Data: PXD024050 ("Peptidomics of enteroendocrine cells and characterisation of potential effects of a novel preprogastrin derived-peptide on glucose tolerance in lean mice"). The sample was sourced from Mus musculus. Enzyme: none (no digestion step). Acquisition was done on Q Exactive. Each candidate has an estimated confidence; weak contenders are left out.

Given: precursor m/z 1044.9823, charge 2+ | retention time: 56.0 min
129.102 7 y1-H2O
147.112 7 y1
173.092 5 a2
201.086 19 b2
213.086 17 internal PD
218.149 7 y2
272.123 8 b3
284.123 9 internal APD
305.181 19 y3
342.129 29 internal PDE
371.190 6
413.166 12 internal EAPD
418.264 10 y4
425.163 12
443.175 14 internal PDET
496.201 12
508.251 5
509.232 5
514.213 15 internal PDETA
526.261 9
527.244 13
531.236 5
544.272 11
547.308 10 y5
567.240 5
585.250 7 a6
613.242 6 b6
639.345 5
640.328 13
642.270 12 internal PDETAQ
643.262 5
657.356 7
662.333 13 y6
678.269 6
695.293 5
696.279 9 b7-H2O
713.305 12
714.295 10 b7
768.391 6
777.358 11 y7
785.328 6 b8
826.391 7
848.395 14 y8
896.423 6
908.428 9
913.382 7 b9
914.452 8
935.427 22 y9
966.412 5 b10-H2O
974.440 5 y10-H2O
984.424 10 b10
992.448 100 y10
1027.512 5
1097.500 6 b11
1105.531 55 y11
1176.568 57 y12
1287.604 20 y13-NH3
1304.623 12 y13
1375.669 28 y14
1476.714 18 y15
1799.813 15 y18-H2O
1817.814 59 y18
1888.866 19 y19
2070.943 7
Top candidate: AEAPDETAQALGSADDELSAK
How sure: firm, 99%
Alternative assignments: none
Modified residues: none
Formula: C85H137N23O38
Theoretical neutral mass: 2087.9495 Da
Precursor mass error: +0.3 ppm
Cleavages seen: 17 of 20
Organism: Mus musculus
Neutral mass: 2087.950 Da
Residues the ladder does not order: A1-E2, P4-E6